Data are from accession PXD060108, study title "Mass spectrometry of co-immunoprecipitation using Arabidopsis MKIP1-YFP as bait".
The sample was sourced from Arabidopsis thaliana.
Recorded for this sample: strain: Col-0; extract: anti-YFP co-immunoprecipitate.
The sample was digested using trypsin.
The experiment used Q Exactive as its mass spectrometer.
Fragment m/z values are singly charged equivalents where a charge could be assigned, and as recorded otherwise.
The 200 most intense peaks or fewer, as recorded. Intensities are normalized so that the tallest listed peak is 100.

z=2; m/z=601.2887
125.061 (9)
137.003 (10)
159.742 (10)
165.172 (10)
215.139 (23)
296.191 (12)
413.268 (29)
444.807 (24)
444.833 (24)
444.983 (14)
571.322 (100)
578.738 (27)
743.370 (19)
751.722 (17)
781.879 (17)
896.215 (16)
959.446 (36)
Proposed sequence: ELSEGDPNVNK - 90%
PTMs: none; Molecular formula: C49H80N14O21; Matched intensity: 45%; Backbone bonds with an ion: 3 of 10; Observed mass: 1200.563 Da; Residues the ladder does not order: E1-L2, S3-E4, G5-D6, P7-K11
Ion assignments:
- 571.322: y5
- 743.370: y7
- 959.446: y9
- 215.139: a2